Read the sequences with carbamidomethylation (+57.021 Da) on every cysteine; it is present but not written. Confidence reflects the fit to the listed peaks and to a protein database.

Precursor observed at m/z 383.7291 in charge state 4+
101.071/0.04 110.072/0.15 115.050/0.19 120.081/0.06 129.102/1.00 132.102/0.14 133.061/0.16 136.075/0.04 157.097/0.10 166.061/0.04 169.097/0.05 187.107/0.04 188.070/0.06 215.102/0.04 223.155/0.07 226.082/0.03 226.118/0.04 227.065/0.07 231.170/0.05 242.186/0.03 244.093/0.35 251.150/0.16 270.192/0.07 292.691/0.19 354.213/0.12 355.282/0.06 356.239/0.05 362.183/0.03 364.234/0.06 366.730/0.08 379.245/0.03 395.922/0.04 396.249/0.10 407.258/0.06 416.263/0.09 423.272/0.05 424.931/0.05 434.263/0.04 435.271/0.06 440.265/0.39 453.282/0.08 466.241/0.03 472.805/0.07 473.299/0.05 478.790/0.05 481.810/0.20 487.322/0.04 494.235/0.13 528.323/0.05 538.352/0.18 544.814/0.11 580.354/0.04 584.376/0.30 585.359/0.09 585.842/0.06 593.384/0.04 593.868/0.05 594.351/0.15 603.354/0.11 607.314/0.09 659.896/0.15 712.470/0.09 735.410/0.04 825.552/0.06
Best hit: GGVDQIHIKPGAKVL 0.99
Calculated monoisotopic mass: 1530.8882 Da
Mass error: -0.6 ppm
Intensity explained: 41%
Bonds covered: 10 of 14
Protein: rRNA 2'-O-methyltransferase fibrillarin (FBL, P22087)
Organism: Homo sapiens
Neutral mass: 1530.887 Da
Order not shown by the fragments: D4-Q5, G11-K13
Labelled peaks:
y1: 132.102
y2: 231.170
y5: 487.322
y6: 584.376
y6++: 292.691
y7: 712.470
y8: 825.552
y9++: 481.810
y10++: 538.352
y12++: 659.896
y12+++: 440.265
b2: 115.050
y9-NH3++: 473.299
y11-NH3++: 593.868
int PGA: 226.118
int KPGA: 354.213
int IHI: 364.234
int HIK: 379.245
int PGAKV: 453.282
int DQIH: 494.235
Q immonium: 101.071
H immonium: 110.072

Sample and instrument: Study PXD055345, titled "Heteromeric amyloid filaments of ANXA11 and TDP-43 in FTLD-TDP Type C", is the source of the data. Sample source (organism): Homo sapiens. Protease used: chymotrypsin. The measurements used Q Exactive Plus as the mass spectrometer and HCD for fragmentation.